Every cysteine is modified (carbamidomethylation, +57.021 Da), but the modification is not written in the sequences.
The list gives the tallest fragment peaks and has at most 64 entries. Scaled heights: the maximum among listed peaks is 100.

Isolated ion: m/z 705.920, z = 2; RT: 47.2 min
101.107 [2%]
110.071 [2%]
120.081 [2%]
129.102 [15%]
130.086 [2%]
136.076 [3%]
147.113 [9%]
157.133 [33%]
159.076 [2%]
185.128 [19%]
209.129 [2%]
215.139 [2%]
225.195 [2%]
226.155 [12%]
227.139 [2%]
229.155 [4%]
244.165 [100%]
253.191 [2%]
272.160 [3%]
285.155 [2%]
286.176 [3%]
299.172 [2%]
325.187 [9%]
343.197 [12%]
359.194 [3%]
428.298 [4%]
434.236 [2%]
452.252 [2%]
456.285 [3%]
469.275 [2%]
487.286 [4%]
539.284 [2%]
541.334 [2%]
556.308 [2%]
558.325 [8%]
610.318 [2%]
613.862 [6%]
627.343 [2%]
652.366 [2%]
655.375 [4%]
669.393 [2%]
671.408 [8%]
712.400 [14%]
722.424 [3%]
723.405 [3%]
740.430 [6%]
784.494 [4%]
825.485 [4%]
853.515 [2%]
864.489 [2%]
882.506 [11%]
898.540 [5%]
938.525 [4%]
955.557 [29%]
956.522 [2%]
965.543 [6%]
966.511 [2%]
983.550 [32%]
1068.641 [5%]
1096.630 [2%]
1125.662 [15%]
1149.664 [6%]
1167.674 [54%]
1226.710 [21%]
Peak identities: y1 147.113, y2 244.165, y3 359.194, y4 487.286, y5 558.325, y6 671.408, y7 784.494, y8 898.540, y9 955.557, y10 1068.641, y11 1125.662, y12 1226.710, y12^2+ 613.862, b2 185.128, b3 286.176, b4 343.197, b5 456.285, b7 627.343, b8 740.430, b9 853.515, b12 1167.674, y1-H2O 129.102, y1-NH3 130.086, y2-H2O 226.155, y2-NH3 227.139, y4-H2O 469.275, y9-NH3 938.525, b4-H2O 325.187, b7-NH3 610.318, b8-H2O 722.424, b8-NH3 723.405, b12-H2O 1149.664, a2 157.133, int. TG 159.076, int. IT 215.139, int. ITG 272.160, int. LGN 285.155, imm K 101.107
Proposed peptide: AITGLGNLLAKDPK
Assignment confidence: 0.99
Calculated monoisotopic mass: 1409.8242 Da
Intensity explained: 79%
Backbone bonds with an ion: 12 of 13
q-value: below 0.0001
Species: Sordaria macrospora

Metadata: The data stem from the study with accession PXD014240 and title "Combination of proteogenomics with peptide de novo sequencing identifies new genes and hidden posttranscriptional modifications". Organism: Sordaria macrospora. Digestion protease: trypsin.